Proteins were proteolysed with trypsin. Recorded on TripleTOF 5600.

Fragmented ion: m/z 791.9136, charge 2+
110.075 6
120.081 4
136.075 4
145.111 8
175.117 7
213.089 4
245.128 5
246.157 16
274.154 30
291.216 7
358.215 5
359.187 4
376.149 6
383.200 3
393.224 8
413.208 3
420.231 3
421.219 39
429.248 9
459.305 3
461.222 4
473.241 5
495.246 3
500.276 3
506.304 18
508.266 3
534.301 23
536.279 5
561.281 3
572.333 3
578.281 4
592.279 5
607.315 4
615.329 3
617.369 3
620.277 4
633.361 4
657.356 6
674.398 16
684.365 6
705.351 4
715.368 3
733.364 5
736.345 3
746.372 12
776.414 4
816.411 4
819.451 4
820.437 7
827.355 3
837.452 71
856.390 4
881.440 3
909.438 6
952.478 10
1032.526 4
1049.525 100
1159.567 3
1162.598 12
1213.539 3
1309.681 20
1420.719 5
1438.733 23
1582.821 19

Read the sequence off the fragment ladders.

Precursor at m/z 791.9136 and 2+, hence neutral mass 1581.813 Da.

y fragments, read from the C-terminus, starting with one water and one proton (19.018):
y1 175.117: +156.099 = R
y2 246.157: +71.040 = A
y? 674.398: +428.241 = residues not identified by this step
y? 837.452: +163.054 = Y
y? 952.478: +115.026 = D
y? 1049.525: +97.047 = P
y? 1162.598: +113.073 = L/I
y? 1309.681: +147.083 = F
End of the y ladder to MH+: 273.14 = E with the terminal +144.10

We read the b series from the N-terminus, starting from a proton (1.007):
b1 274.154: +273.147 = E with the terminal +144.10
b2 421.219: +147.065 = F
b3 534.301: +113.082 = L/I
b5 746.372: +212.071 = possibly D + P
b6 909.438: +163.066 = Y

What the steps support is [iTRAQ4plex]-EFLPDY[428.241 Da]AR; they leave the rest open. Any L could be I.

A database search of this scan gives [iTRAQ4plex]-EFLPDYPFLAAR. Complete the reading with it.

428.241 Da is PFLA, whose residues add up to 428.242.
Its calculated mass is 1581.831 Da, and the precursor gives 1581.813.

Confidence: 99%
Peaks accounted for: 120.081 (imm(F)), 136.075 (imm(Y)), 175.117 (y1), 245.128 (internal PF), 246.157 (y2), 274.154 (b1), 376.149 (internal PDY), 393.224 (a2), 421.219 (b2), 429.248 (internal PFLA), 506.304 (a3), 534.301 (b3), 657.356 (y6-NH3), 674.398 (y6), 746.372 (b5), 820.437 (y7-NH3), 837.452 (y7), 881.440 (a6), 909.438 (b6), 952.478 (y8), 1032.526 (y9-NH3), 1049.525 (y9), 1162.598 (y10), 1309.681 (y11), 1582.821 (parent)